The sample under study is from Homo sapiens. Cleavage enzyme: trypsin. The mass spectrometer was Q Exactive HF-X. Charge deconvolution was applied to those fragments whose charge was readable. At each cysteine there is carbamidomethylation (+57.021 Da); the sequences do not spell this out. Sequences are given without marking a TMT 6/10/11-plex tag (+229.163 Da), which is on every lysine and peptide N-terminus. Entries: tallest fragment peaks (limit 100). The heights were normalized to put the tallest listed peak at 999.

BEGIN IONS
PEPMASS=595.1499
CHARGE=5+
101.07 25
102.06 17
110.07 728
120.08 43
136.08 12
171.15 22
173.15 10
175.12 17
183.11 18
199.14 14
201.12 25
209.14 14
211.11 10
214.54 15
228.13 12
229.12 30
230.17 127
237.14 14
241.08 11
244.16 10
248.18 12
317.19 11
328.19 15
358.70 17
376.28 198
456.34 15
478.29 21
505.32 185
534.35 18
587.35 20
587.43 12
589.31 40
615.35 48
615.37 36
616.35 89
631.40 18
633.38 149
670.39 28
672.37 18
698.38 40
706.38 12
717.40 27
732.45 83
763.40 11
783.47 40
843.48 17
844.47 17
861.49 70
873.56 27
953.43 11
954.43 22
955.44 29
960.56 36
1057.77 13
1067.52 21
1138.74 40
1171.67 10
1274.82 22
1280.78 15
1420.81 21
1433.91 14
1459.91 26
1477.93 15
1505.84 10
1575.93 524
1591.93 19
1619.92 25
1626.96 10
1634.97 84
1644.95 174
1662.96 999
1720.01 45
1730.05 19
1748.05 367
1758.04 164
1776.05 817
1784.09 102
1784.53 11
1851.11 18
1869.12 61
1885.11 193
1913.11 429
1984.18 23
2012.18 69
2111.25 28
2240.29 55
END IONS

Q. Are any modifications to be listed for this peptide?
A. No modifications to list.

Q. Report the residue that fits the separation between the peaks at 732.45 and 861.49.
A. The distance between the peaks is 129.04, which fits the residue mass of glutamate (E), 129.04.

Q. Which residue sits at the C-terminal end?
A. Lysine, written K.

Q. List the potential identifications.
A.
* KIKGCWDSIHVVEVQEK, probability 99%

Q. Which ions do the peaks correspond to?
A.
- immonium Q, 101.07
- immonium E, 102.06
- immonium H, 110.07
- VV-CO internal, 171.15
- SI-H2O internal, 183.11
- VV internal, 199.14
- SI internal, 201.12
- HV-CO internal, 209.14
- VE-H2O internal, 211.11
- VQ internal, 228.13
- VE internal, 229.12
- cleaved tag, 230.17
- HV internal, 237.14
- y_2-H2O++, 244.16
- y_3++, 317.19
- VVE internal, 328.19
- y_1, 376.28
- y_2, 505.32
- b_1, 587.43
- y_3-H2O, 615.37
- y_3-NH3, 616.35
- y_3, 633.38
- y_4, 732.45
- y_5-H2O, 843.48
- y_5-NH3, 844.47
- y_5, 861.49
- y_6, 960.56
- b_3, 1057.77
- b_5, 1274.82
- b_7, 1575.93
- a_8, 1634.97
- b_8-H2O, 1644.95
- b_8, 1662.96
- a_9, 1748.05
- b_9-H2O, 1758.04
- b_9, 1776.05
- a_10, 1885.11
- b_10, 1913.11
- a_11, 1984.18
- b_11, 2012.18
- b_12, 2111.25
- b_13, 2240.29

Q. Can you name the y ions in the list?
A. y1, y2, y3, y4, y5 and y6.

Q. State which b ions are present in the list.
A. b1, b3, b5, b7, b8, b9, b10, b11, b12 and b13.

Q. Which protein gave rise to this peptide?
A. F-actin-capping protein subunit beta (CAPZB, P47756), residues 143 to 159.